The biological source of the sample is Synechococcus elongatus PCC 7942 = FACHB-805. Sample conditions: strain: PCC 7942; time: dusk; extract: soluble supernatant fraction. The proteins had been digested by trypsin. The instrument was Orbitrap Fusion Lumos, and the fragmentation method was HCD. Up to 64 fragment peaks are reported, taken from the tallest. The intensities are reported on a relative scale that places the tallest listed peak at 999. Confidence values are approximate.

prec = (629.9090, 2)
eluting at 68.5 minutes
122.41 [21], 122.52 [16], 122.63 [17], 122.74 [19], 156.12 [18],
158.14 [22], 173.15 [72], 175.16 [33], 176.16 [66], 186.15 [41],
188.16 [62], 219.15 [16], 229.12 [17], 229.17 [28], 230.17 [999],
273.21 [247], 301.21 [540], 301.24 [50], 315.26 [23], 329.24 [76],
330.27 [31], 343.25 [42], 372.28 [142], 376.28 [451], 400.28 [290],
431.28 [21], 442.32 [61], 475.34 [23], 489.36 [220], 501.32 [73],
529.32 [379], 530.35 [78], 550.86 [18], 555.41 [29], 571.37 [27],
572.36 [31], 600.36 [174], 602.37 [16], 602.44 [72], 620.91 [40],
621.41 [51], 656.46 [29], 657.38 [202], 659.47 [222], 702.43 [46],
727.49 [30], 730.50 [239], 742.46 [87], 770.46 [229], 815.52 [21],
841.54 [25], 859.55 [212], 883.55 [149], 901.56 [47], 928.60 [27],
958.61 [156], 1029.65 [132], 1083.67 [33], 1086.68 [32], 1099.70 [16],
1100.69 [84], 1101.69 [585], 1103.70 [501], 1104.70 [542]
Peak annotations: 376.28 y1, 489.36 y2, 602.44 y3, 659.47 y4, 730.50 y5, 859.55 y6, 958.61 y7, 301.21 b1, 400.28 b2, 529.32 b3, 600.36 b4, 657.38 b5, 770.46 b6, 883.55 b7, 841.54 y6-H2O, 273.21 a1, 372.28 a2, 501.32 a3, 572.36 a4, 742.46 a6, 620.91 precursor-H2O++, 229.12 int VE, 230.17 whole tag, 621.41 precursor-H2O++ 13C
Assignment: [TMT6plex]-AVEAGLLK[TMT6plex] 99%
Modifications: a TMT 6/10/11-plex tag on the N-terminus and a TMT 6/10/11-plex tag on K8
Formula: C52[13C]8H105N11[15N]2O15
Share of listed intensity explained: 63%
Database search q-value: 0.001
Apparently also in the isolation window: [TMT6plex]-VLITAPGK[TMT6plex]/2 at m/z 628.92, with 442.32 b2, 530.35 y3, 555.41 b3, 656.46 b4, 702.43 y5, 727.49 b5, 815.52 y6, 928.60 y7